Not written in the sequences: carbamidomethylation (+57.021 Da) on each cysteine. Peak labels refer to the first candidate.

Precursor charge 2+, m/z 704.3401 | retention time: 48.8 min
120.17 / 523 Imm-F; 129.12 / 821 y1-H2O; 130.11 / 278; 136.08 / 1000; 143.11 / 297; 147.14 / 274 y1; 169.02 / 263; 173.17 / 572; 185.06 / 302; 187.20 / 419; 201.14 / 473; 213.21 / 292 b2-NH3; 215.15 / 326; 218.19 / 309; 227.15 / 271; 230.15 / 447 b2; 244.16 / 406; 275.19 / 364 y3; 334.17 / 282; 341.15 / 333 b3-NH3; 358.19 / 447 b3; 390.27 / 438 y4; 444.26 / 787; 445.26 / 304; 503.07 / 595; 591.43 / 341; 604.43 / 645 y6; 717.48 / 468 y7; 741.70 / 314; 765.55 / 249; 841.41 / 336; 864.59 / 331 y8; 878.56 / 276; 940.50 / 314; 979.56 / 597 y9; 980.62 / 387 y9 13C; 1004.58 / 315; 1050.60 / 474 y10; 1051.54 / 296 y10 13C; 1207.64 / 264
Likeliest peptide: DNQADFITLDAGK
Match confidence: 0.99
Chemical formula: C60H94N16O23
Theoretical neutral mass: 1406.6678 Da
Error: -1.5 ppm
Explained intensity: 43%
Backbone bonds with an ion: 9 of 12

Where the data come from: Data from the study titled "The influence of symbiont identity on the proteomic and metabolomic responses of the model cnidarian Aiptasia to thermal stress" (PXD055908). Sample origin: Exaiptasia diaphana. Sample details: material: host tissue fraction (symbionts removed). Digest: trypsin. Acquisition: HCD on Orbitrap Fusion Lumos. Fragment masses are of low resolution, good to about 0.5 m/z.